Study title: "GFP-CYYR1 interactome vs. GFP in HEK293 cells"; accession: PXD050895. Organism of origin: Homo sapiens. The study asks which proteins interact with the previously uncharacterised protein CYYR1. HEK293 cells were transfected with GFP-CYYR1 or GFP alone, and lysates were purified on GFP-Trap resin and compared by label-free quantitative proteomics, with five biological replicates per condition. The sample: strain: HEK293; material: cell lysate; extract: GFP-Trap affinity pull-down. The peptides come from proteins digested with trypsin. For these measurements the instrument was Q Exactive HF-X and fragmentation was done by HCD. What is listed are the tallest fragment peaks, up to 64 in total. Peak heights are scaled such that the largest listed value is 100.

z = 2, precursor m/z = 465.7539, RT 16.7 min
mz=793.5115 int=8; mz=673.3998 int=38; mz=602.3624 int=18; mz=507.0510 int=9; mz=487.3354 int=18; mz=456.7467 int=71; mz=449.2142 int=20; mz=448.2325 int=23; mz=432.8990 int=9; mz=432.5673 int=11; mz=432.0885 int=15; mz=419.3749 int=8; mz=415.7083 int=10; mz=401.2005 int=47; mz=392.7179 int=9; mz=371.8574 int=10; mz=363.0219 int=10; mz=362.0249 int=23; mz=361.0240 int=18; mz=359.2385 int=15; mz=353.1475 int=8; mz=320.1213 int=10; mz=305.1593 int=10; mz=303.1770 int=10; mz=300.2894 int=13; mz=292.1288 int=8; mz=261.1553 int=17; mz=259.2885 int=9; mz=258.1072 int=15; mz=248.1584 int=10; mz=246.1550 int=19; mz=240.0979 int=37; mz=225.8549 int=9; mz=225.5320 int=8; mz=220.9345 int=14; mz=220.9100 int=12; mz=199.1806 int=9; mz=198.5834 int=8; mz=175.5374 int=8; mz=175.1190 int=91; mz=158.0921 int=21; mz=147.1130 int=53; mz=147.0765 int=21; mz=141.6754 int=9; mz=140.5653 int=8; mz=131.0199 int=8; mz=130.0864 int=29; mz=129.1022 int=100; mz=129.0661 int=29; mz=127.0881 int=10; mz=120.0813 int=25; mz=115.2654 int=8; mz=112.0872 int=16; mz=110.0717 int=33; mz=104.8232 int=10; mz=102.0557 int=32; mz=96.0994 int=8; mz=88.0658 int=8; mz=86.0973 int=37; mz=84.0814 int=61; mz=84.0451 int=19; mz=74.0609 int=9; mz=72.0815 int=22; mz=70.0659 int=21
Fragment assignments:
175.1190,y1 +R
246.1550,y2 +A
359.2385,y3 +L
487.3354,y4 +K
602.3624,y5 +D
673.3998,y6 +A
258.1072,b2 +EQ
158.0921,y1-NH3
392.7179,y7-NH3^2
240.0979,b2-H2O
102.0557,a1
456.7467,p-H2O^2
84.0451,Imm-E-H2O
84.0814,Imm-K-NH3
86.0973,Imm-L/I
112.0872,Imm-R-NH3
Possible identities:
1) EQADKLAR: 0.99
Modified residues: none
Precursor error: +0.2 ppm
Explained intensity: 40%
Bonds covered: 6 of 7
Source protein: Ras-related protein Rab-13 (RAB13, P51153)
Residues: 134-141
Precursor neutral mass: 929.493 Da
Stretches of unproven order: E1-Q2